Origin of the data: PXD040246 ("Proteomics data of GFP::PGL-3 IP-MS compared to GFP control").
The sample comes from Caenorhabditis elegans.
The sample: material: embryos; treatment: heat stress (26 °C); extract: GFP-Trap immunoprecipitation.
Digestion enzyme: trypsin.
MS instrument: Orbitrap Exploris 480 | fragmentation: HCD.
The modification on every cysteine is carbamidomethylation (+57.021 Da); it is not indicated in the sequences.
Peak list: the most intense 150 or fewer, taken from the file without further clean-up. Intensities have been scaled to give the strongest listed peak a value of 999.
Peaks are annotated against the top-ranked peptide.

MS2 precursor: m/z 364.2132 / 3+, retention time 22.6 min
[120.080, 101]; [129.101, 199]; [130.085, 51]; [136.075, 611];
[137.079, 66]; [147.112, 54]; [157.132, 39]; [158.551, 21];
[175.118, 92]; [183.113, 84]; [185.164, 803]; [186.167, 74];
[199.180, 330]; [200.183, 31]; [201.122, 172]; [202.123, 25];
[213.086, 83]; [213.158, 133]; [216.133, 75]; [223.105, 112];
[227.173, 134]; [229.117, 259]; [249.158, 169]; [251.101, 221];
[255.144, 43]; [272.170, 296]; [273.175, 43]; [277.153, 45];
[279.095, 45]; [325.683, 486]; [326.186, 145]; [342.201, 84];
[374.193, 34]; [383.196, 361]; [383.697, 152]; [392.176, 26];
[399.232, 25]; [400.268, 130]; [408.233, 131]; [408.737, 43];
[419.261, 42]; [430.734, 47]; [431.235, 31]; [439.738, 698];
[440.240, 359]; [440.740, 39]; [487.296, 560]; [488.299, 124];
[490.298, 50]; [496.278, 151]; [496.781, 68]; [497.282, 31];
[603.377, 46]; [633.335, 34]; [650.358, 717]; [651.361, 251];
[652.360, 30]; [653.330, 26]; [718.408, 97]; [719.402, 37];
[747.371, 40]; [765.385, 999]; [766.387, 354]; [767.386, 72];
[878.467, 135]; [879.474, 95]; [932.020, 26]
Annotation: 136.075 -> Imm-Y, 137.079 -> Imm-Y M+1, 175.118 -> y1, 185.164 -> a2, 186.167 -> a2 M+1, 199.180 -> int IL-CO, 200.183 -> int IL-CO M+1, 201.122 -> int LD-CO, 202.123 -> int LD-CO M+1, 213.158 -> b2, 216.133 -> int SK, 223.105 -> int YS-CO, 227.173 -> int IL, 229.117 -> int LD, 251.101 -> int YS, 255.144 -> y2-NH3, 272.170 -> y2, 273.175 -> y2 M+1, 279.095 -> int DY, 325.683 -> y5++, 326.186 -> y5++ M+1, 342.201 -> int ILD, 374.193 -> y6-H2O++, 383.196 -> y6++, 383.697 -> y6++ M+1, 392.176 -> int LDY, 400.268 -> y3, 430.734 -> y7-H2O++, 431.235 -> y7-H2O++ M+1, 439.738 -> y7++, 440.240 -> y7++ M+1, 440.740 -> y7++ M+2, 487.296 -> y4, 488.299 -> y4 M+1, 496.278 -> y8++, 496.781 -> y8++ M+1, 497.282 -> y8++ M+2, 633.335 -> y5-NH3, 650.358 -> y5, 651.361 -> y5 M+1, 652.360 -> y5 M+2, 747.371 -> y6-H2O, 765.385 -> y6, 766.387 -> y6 M+1, 767.386 -> y6 M+2, 878.467 -> y7, 879.474 -> y7 M+1
Suggested sequence: VILDYSKPR
Conf.: confident, 99%
Modified residues: none; Formula: C50H83N13O14; Precursor error: -0.4 ppm; Bond coverage: 8 of 8; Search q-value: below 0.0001; Protein match: Probable splicing factor, arginine/serine-rich 1 (rsp-1, Q23121); Location: 66-74